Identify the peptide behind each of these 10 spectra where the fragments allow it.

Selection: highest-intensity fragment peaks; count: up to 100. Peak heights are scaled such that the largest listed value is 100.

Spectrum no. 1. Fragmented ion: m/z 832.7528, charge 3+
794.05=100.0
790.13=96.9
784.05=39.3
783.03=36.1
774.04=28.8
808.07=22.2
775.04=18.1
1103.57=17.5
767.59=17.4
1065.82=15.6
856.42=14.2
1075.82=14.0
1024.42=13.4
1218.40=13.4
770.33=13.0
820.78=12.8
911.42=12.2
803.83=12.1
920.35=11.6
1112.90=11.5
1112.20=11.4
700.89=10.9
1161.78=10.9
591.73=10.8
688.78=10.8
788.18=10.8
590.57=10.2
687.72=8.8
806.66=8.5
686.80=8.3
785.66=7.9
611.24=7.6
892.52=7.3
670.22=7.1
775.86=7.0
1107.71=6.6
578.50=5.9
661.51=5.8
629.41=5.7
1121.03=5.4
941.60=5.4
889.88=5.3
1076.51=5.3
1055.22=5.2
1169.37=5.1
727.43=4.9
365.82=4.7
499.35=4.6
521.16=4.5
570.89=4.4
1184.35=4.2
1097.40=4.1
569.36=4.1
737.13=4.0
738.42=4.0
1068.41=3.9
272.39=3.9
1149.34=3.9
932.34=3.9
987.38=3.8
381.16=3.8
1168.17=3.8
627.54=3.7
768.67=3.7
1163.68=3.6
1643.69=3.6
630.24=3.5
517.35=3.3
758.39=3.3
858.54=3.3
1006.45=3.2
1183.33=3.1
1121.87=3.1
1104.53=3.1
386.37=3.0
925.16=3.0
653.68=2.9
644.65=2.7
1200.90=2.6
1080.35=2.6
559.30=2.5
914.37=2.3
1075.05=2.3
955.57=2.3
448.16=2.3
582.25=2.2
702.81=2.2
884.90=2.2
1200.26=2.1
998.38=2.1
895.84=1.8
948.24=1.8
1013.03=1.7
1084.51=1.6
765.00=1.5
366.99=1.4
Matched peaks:
856.42 b13 2+
1024.42 b7
820.78 y14-H3PO4 2+
911.42 b14-H2O 2+
920.35 b14 2+
1112.90 b18-H3PO4 2+
1161.78 b18 2+
590.57 y15-H3PO4 3+ or b8 2+
941.60 y16-H3PO4 2+
1055.22 b17-H3PO4 2+
499.35 b3-H2O
737.13 y12 2+
1163.68 b8-NH3
517.35 b3
758.39 b5
559.30 y5-H3PO4
884.90 y15-H3PO4 2+
948.24 y7
Match: [+229.1629]-SSILQHERPASLYQSS[+79.9663]IDR
Probability correct: 60%
Other candidates: [+229.1629]-SSILQHERPASLYQS[+79.9663]SIDR, probability 40%
Source protein: Sorbin and SH3 domain-containing protein 2 (SORBS2, O94875); Observed mass: 2495.237 Da

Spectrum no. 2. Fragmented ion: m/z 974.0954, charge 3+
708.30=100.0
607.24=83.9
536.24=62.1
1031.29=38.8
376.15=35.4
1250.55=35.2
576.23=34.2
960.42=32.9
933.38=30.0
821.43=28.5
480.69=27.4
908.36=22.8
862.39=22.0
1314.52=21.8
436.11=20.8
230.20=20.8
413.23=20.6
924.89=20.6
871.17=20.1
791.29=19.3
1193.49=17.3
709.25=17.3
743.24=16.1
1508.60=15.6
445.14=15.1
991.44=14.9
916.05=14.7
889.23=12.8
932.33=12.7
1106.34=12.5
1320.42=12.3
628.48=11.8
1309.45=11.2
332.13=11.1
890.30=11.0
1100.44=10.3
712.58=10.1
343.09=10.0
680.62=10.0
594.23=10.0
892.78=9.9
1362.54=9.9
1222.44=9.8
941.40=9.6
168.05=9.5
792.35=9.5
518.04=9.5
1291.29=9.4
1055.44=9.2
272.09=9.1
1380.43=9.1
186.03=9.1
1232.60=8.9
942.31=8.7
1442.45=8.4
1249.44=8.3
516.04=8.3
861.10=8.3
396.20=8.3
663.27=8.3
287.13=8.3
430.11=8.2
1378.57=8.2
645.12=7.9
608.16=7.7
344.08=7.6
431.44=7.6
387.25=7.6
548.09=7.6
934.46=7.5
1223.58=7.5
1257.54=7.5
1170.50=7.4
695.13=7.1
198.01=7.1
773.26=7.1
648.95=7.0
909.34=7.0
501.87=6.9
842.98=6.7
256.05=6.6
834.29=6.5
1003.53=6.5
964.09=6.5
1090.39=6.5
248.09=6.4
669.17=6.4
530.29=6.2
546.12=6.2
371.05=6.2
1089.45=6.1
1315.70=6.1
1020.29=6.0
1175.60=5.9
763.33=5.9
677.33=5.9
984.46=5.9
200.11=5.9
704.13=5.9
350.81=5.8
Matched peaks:
708.30 y4
607.24 y3
536.24 y2
1031.29 b8
376.15 y1
576.23 b4-H3PO4
960.42 b7
933.38 b17 2+ or b8-H3PO4
821.43 y5
908.36 y6
862.39 b7-H3PO4
1314.52 y10
413.23 b3-H3PO4
871.17 b6-H2O
791.29 b6-H3PO4
1193.49 b22 2+
709.25 y4 iso1
743.24 b5-H2O
1508.60 b14-H3PO4
889.23 b6
932.33 a7
1320.42 b11
1309.45 b12-H3PO4
1100.44 b9-H2O
892.78 y15-H2O 2+
1222.44 b11-H3PO4
941.40 precursor-H3PO4 3+
792.35 b6-H3PO4 iso1
1055.44 y7
1442.45 y11
663.27 b5-H3PO4
287.13 b1
608.16 y3 iso1
1223.58 b11-H3PO4 iso1
1257.54 y9
1170.50 y8
909.34 y6 iso1
1090.39 a9
1315.70 y10 iso1
704.13 b12 2+
Match: [+229.1629]-GGS[+79.9663]YSQAASSDSAQGSDM[+15.9949]SLTAC[+57.0215]K[+229.1629]
Probability correct: 95%
Precursor mass error: -0.9 ppm; Observed mass: 2919.264 Da

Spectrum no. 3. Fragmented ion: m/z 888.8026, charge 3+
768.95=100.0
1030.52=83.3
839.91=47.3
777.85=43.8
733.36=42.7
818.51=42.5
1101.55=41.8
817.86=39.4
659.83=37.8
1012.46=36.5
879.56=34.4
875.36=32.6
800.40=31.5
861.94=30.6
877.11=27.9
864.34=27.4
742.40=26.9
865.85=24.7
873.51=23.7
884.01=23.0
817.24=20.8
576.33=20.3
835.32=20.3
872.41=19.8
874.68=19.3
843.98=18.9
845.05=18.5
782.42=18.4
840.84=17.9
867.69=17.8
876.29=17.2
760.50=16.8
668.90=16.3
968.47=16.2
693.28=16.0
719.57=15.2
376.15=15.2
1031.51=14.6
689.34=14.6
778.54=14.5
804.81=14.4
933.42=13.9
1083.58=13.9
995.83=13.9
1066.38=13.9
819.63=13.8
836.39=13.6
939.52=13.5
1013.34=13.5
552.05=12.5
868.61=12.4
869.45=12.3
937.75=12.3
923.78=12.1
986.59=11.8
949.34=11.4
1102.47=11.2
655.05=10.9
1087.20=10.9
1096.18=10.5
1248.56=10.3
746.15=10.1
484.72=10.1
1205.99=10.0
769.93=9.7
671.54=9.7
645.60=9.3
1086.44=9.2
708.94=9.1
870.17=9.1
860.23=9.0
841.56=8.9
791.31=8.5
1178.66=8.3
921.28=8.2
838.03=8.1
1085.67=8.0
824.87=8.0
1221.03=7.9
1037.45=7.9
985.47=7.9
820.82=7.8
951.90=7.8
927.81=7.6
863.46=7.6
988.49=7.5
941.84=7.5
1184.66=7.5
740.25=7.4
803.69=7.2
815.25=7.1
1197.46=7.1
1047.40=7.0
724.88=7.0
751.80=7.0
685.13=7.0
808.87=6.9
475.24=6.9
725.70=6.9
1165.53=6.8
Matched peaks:
768.95 b11-H3PO4 2+
1030.52 y7
733.36 b10-H3PO4 2+
818.51 y5
1101.55 y8
817.86 b11 2+
659.83 b9-H3PO4 2+
875.36 b13-H3PO4 2+
800.40 y12 2+
576.33 y3
782.42 b10 2+
968.47 b6-H3PO4
693.28 y10 2+
376.15 y1
1031.51 y7 iso1
689.34 y4
933.42 y6 or b5-H2O
1083.58 y8-H2O
1066.38 b6
819.63 y5 iso1
939.52 b14-H3PO4 2+
1102.47 y8 iso1
1248.56 y9
484.72 b6-H3PO4 2+
671.54 b3 or y4-H2O
708.94 b9 2+
740.25 b4-H3PO4
808.87 b11-H2O 2+
475.24 y2
1165.53 b7
Match: [+229.1629]-WRVS[+79.9663]LDVNHFAPDELTVK[+229.1629]
Probability correct: 99%
Precursor mass error: -0.7 ppm; Source protein: Heat shock protein beta-1 (HSPB1, P04792); Observed mass: 2663.386 Da

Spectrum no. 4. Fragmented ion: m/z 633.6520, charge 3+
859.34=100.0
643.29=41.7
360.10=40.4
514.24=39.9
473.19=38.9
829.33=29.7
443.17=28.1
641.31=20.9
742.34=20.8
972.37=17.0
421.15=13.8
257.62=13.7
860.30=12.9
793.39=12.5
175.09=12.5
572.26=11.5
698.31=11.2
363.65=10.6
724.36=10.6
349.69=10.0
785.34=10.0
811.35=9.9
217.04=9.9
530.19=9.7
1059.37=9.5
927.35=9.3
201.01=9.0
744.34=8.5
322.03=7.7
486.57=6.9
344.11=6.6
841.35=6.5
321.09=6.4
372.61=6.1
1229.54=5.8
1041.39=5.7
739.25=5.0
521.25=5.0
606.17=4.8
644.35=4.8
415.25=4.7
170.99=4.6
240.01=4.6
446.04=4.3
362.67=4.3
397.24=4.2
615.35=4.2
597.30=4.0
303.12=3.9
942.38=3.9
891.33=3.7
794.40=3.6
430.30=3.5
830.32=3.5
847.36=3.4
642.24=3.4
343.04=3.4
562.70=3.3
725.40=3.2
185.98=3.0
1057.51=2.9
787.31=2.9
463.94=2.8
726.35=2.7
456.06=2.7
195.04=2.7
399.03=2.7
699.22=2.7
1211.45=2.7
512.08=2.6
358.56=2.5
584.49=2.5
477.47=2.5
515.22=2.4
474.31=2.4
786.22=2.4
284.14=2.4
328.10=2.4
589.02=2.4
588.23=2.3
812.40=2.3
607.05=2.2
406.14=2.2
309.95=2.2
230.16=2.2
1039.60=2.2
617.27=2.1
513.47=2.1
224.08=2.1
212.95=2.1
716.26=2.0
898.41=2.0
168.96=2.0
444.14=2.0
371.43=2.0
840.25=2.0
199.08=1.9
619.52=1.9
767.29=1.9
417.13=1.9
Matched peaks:
859.34 b6
643.29 b4
360.10 y3
514.24 b3
473.19 y4
829.33 y8-H3PO4
443.17 b2
641.31 y6-H3PO4
742.34 y7-H3PO4
972.37 b7
421.15 y7 2+
257.62 b3 2+
860.30 b6 iso1
175.09 y1
572.26 y5
530.19 b8 2+
1059.37 b8
927.35 y8
744.34 b5
344.11 b1
841.35 b6-H2O
321.09 y6-H3PO4 2+
1229.54 b10-H3PO4
739.25 y6
303.12 y2
830.32 y8-H3PO4 iso1
642.24 y6-H3PO4 iso1
343.04 y3-NH3
1057.51 y10-H3PO4
515.22 b3 iso1
474.31 y4 iso1
444.14 b2 iso1
840.25 y7
Match: [+229.1629]-NVAETDLSTS[+79.9663]VLGQR
Probability correct: 95%
Precursor mass error: -0.4 ppm; Source protein: 2-Hydroxyacid oxidase 1 (HAO1, Q9UJM8); Observed mass: 1897.934 Da

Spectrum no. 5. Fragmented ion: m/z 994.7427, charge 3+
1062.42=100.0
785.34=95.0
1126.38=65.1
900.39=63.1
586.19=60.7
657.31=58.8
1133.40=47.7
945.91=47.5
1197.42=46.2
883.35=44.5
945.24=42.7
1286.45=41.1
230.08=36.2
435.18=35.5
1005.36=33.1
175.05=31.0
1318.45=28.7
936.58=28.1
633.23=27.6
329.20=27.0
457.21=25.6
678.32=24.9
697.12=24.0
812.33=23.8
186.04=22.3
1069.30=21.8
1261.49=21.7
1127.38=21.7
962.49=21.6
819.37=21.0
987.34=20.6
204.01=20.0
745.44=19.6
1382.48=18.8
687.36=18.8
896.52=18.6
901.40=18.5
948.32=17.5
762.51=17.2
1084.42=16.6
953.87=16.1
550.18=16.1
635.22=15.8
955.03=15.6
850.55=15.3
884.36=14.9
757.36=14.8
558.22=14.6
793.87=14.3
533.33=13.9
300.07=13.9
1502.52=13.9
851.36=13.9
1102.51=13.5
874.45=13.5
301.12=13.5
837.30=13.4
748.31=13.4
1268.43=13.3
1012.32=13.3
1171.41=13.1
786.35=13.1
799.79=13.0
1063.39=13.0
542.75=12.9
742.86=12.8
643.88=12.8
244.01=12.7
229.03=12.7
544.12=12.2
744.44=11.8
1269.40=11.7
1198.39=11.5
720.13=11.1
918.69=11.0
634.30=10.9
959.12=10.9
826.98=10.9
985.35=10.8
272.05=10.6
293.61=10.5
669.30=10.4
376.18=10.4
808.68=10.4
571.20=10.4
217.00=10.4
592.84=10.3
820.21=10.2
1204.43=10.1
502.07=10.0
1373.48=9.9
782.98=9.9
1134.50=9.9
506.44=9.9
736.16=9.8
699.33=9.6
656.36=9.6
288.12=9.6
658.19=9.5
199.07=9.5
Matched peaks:
785.34 b5
1126.38 y10
900.39 b6
586.19 b3
657.31 b4
1197.42 y11
883.35 y7
1286.45 b10-H3PO4
435.18 y3
175.05 y1
329.20 b1
457.21 b2
697.12 y5
812.33 y6
1069.30 y9
1127.38 y10 iso1
987.34 b7
1382.48 y14
901.40 b6 iso1
948.32 b17-H2O 2+
1084.42 b8-H2O
550.18 y4
884.36 y7 iso1
757.36 a5
558.22 a3
1502.52 b12-H3PO4
1102.51 b8
1268.43 y12
1012.32 y8
1171.41 b9-H3PO4
786.35 b5 iso1
799.79 y16 2+
1198.39 y11 iso1
808.68 b14-H3PO4 2+
1373.48 b11-H3PO4
288.12 y2
658.19 b4 iso1
Match: [+229.1629]-VQEAQDSDS[+79.9663]DSEGGAAGGEADM[+15.9949]DFLR
Probability correct: 70%
Other candidates: [+229.1629]-VQEAQDS[+79.9663]DSDSEGGAAGGEADM[+15.9949]DFLR, probability 25%; [+229.1629]-VQEAQDSDSDS[+79.9663]EGGAAGGEADM[+15.9949]DFLR, probability 5%
Source protein: NAD-dependent protein deacetylase sirtuin-2 (SIRT2, Q8IXJ6); Observed mass: 2981.206 Da

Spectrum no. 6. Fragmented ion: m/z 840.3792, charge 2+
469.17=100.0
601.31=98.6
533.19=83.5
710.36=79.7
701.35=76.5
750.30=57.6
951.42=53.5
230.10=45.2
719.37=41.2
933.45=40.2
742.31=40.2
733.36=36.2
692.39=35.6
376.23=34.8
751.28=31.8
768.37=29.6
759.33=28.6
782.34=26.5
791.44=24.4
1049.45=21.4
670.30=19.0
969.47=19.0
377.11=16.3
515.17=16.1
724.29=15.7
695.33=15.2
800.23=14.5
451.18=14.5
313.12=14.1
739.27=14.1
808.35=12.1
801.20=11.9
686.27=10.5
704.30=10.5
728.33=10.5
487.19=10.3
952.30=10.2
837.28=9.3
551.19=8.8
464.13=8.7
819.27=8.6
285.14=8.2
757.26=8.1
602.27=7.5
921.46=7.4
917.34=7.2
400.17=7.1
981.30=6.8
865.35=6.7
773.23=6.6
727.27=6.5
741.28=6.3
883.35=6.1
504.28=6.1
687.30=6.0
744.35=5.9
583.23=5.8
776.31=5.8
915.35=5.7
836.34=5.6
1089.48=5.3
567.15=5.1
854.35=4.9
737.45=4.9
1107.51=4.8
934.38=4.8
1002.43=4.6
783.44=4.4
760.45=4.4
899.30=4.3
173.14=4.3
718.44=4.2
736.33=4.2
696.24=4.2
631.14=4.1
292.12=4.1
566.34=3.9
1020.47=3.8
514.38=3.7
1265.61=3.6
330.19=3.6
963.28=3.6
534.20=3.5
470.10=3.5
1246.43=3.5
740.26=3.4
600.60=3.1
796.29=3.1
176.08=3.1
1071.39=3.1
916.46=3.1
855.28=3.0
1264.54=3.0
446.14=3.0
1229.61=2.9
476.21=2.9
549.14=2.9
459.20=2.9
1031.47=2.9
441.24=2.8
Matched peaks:
601.31 y3
533.19 b3-H3PO4
750.30 y4-H2O
951.42 y7-H3PO4
376.23 y1
751.28 y4-H2O iso1
768.37 y4
791.44 precursor-H3PO4 2+
1049.45 y7
670.30 y4-H3PO4
377.11 b1
728.33 b4
487.19 y2-NH3
952.30 y7-H3PO4 iso1
837.28 y5-H2O
464.13 b2
757.26 y5-H3PO4
602.27 y3 iso1
981.30 b7-H3PO4
727.27 b5-H3PO4
504.28 y2
583.23 y3-H2O
854.35 y6-H3PO4
631.14 b3
534.20 b3-H3PO4 iso1
446.14 b2-H2O
1031.47 y7-H2O
Match: [+229.1629]-M[+15.9949]SS[+79.9663]PPSS[+79.9663]PQK[+229.1629]
Probability correct: 98%
Precursor mass error: -0.4 ppm; Source protein: Fibronectin type-III domain-containing protein 3A (FNDC3A, Q9Y2H6); Observed mass: 1678.744 Da

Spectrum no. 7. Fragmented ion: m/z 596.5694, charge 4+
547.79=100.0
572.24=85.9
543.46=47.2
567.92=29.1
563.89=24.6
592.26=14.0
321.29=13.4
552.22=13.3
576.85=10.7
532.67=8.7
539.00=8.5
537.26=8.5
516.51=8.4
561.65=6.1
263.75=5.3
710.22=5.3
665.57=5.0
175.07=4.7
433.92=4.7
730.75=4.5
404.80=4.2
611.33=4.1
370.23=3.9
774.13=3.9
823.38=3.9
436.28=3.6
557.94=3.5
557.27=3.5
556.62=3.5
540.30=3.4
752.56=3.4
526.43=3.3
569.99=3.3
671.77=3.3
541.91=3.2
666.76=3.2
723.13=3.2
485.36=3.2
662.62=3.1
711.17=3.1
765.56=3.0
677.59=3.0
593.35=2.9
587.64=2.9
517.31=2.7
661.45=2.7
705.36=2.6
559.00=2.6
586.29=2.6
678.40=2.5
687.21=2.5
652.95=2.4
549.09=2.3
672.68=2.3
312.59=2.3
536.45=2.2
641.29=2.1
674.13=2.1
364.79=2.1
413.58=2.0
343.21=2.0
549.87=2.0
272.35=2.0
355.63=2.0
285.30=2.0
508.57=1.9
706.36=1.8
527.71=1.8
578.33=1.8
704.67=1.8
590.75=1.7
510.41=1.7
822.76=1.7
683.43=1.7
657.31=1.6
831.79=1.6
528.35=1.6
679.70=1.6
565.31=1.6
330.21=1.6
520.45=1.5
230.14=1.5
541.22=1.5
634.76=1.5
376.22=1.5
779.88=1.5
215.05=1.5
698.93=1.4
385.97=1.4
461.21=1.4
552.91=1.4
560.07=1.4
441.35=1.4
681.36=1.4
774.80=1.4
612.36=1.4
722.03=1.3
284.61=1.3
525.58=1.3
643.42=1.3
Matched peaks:
572.24 precursor-H3PO4 4+
592.26 precursor-H2O 4+
321.29 b4-H3PO4 2+
263.75 b3-H3PO4 2+
175.07 y1
611.33 y5
641.29 b4-H3PO4
364.79 b5-H3PO4 2+
612.36 y5 iso1
Match: [+229.1629]-RAS[+79.9663]DSLSARPS[+79.9663]VRPLLLR
Probability correct: 65%
Other candidates: [+229.1629]-RAS[+79.9663]DS[+79.9663]LSARPSVRPLLLR, probability 20%; [+229.1629]-RAS[+79.9663]DSLS[+79.9663]ARPSVRPLLLR, probability 10%
Source protein: Phospholipid-transporting ATPase IG (ATP11C, Q8NB49); Observed mass: 2382.248 Da

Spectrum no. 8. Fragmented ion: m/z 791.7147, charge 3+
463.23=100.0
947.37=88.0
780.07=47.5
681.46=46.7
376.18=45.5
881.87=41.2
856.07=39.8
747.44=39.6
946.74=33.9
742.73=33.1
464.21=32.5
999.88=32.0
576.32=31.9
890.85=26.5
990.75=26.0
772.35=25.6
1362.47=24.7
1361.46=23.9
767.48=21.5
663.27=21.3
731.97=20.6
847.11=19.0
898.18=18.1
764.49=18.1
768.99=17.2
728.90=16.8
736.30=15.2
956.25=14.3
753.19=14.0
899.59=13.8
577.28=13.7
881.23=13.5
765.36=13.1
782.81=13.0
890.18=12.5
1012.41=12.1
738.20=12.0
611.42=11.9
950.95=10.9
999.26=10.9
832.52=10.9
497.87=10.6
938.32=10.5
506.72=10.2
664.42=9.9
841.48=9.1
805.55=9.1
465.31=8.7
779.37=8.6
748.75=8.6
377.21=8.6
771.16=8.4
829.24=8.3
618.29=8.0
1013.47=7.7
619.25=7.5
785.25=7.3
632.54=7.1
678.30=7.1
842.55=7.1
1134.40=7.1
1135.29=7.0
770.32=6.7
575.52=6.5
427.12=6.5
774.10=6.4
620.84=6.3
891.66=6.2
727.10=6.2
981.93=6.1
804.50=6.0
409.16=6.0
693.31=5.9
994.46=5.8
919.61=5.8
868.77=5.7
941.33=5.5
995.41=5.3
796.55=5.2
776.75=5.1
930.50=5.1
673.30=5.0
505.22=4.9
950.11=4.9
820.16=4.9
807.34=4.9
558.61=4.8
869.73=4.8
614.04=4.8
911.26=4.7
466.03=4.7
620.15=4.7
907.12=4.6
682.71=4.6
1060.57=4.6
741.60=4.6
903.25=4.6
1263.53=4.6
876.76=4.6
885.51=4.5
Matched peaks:
463.23 y2
681.46 b10 2+
376.18 y1
856.07 b13 2+
946.74 b15-H2O 2+
464.21 y2 iso1
999.88 b16 2+
576.32 y3
772.35 y12 2+
1362.47 b10 iso1
1361.46 b10
663.27 y4
731.97 b11 2+
764.49 y5
899.59 b14 2+
577.28 y3 iso1
1012.41 y7
611.42 y9-H2O 2+
506.72 y7 2+
664.42 y4 iso1
805.55 b12 2+
377.21 y1 iso1
1013.47 y7 iso1
1134.40 b8
994.46 y7-H2O
682.71 b11-H3PO4 2+
1263.53 b10-H3PO4
Match: [+229.1629]-ETS[+79.9663]FGSSENITM[+15.9949]TSLSK[+229.1629]
Probability correct: 45%
Other candidates: [+229.1629]-ETSFGS[+79.9663]SENITM[+15.9949]TSLSK[+229.1629], probability 20%; [+229.1629]-ET[+79.9663]SFGSSENITM[+15.9949]TSLSK[+229.1629], probability 20%; [+229.1629]-ETSFGSS[+79.9663]ENITM[+15.9949]TSLSK[+229.1629], probability 15%
Source protein: Synergin gamma (SYNRG, Q9UMZ2); Observed mass: 2372.122 Da

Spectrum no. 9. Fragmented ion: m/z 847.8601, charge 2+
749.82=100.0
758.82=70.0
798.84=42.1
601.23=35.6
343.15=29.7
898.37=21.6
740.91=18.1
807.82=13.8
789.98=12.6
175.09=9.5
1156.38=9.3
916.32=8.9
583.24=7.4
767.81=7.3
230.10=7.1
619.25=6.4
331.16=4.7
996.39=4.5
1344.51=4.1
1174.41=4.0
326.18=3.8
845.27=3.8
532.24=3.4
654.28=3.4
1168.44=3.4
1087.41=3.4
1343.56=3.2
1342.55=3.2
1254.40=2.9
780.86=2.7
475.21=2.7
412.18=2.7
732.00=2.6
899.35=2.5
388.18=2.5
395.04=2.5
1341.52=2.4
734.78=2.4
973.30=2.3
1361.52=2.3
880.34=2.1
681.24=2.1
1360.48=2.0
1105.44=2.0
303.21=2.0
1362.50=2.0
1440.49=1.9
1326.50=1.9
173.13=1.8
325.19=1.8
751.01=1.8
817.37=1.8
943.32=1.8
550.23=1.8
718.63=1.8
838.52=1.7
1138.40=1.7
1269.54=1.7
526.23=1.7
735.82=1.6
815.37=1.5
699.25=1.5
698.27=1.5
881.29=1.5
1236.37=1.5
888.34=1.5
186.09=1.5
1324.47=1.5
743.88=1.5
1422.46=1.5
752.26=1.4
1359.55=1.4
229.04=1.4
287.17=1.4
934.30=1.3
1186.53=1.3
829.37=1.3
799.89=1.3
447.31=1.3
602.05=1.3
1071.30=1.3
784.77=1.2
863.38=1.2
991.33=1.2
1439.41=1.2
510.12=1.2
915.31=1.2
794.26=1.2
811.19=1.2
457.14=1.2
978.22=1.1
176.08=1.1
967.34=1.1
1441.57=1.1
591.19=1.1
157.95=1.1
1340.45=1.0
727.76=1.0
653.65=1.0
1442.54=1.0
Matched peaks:
798.84 precursor-H3PO4 2+
601.23 b5-H3PO4
343.15 y3
898.37 y9-H3PO4
175.09 y1
916.32 b8-H3PO4
583.24 y6-H3PO4
331.16 b1
326.18 y3-NH3
845.27 b7-H3PO4
532.24 b4
654.28 y7-H3PO4
1168.44 b10-NH3
1087.41 b10-H3PO4
1254.40 b11-H3PO4
475.21 b3
412.18 y4-H3PO4
388.18 b2
973.30 b9-H3PO4
526.23 y5-H3PO4
698.27 b6-H3PO4
602.05 b5-H3PO4 iso1
Match: [+229.1629]-TGSGS[+79.9663]PFAGNS[+79.9663]PAR
Probability correct: 99%
Precursor mass error: -0.5 ppm; Source protein: Zinc finger CCCH domain-containing protein 4 (ZC3H4, Q9UPT8); Observed mass: 1693.706 Da

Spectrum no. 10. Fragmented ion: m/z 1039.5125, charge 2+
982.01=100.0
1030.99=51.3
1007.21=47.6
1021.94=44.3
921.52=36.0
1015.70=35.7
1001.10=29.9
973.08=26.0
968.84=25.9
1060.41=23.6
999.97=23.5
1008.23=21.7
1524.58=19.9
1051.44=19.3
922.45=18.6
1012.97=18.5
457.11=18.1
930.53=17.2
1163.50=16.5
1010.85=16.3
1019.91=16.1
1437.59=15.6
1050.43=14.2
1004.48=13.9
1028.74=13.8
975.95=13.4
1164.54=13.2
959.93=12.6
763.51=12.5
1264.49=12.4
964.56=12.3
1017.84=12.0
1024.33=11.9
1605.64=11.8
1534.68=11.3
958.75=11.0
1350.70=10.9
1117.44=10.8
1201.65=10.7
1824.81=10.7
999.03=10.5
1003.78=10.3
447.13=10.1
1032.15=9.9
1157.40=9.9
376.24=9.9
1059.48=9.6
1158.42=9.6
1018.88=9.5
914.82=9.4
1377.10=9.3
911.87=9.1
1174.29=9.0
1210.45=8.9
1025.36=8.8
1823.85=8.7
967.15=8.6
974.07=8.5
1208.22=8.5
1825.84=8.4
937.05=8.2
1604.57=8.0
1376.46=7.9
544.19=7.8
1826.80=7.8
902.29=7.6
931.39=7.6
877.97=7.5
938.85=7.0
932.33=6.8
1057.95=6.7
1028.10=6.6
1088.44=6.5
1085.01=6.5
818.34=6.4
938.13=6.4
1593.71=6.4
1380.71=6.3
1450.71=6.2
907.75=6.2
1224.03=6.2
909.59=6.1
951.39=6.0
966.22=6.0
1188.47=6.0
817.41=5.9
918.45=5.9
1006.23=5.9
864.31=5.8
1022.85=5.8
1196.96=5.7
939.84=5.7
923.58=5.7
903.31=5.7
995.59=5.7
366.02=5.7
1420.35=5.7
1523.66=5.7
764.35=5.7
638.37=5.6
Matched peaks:
921.52 y7
922.45 y7 iso1
457.11 b3-H3PO4
930.53 b7-H3PO4
1163.50 y9
1050.43 y8
1164.54 y9 iso1
763.51 y5
447.13 y2
1157.40 b8
376.24 y1
1059.48 b8-H3PO4
1604.57 b14-H3PO4
544.19 b4-H3PO4
931.39 b7-H3PO4 iso1
817.41 b6-H3PO4
864.31 y6
1523.66 y12
764.35 y5 iso1
Match: [+229.1629]-SAS[+79.9663]SSWLEGTSTQAK[+229.1629]
Probability correct: 40%
Other candidates: [+229.1629]-S[+79.9663]ASSSWLEGTSTQAK[+229.1629], probability 35%; [+229.1629]-SASSS[+79.9663]WLEGTSTQAK[+229.1629], probability 10%; [+229.1629]-SASS[+79.9663]SWLEGTSTQAK[+229.1629], probability 10%
Source protein: Protein phosphatase 1 regulatory subunit 12C (PPP1R12C, Q9BZL4); Observed mass: 2077.010 Da

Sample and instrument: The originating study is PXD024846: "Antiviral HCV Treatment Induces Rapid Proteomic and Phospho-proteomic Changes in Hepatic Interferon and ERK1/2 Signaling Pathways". Sample from Homo sapiens. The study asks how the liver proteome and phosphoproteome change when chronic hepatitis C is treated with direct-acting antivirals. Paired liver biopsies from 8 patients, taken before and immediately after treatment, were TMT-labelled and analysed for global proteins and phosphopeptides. The measurements were made on Orbitrap Fusion. The fragment scans are low resolution (about ±0.5 m/z).